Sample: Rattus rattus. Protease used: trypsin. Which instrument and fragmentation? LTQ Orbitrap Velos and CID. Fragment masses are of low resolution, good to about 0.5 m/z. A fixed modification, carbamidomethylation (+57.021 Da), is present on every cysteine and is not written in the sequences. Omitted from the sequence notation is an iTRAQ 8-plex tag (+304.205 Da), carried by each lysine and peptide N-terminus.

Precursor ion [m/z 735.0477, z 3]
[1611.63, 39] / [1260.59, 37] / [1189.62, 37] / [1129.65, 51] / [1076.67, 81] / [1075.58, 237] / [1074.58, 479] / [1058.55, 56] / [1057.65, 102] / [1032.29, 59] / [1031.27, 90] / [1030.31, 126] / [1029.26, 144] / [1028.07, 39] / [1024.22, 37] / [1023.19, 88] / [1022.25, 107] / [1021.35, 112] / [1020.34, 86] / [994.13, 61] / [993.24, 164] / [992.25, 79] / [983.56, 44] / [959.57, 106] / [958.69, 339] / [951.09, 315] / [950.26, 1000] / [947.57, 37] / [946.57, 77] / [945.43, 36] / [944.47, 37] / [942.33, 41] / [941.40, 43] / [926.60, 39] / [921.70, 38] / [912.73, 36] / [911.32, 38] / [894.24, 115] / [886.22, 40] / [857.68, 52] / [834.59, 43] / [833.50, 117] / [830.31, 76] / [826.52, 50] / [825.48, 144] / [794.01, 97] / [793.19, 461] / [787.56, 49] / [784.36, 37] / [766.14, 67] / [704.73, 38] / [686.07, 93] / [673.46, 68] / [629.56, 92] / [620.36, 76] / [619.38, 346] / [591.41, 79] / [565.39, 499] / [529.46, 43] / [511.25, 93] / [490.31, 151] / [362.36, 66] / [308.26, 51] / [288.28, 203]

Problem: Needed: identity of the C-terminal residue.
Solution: Arginine, written R.

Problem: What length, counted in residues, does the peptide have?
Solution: The peptide is 16 residues long.

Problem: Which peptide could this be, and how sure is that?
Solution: {"GQEPARADQLCQQELR": 0.90}

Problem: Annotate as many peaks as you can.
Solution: y2 (288.28), b1 (362.36), b2 (490.31), b8^2 (565.39), a3 (591.41), b3 (619.38), b9^2 (629.56), y5 (673.46), b10^2 (686.07), b11^2 (766.14), b5 (787.56), y13^2 (793.19), y6 (833.50), y6 13C (834.59), y14^2 (857.68), b13^2 (894.24), y15^2 (921.70), b6-NH3 (926.60), y7 (946.57), y7 13C (947.57), b14^2 (958.69), y8 (1074.58), y8 13C (1075.58), b8 (1129.65), y9 (1189.62), y10 (1260.59)

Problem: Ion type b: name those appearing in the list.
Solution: b1, b2, b3, b5, b8, b9, b10, b11, b13 and b14.

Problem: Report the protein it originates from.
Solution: Peripherin (Prph, P21807, Rattus norvegicus), residues 131 to 146; it is shared, with other genes numbering 1.

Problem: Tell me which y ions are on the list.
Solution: y2, y5, y6, y7, y8, y9, y10, y13, y14 and y15.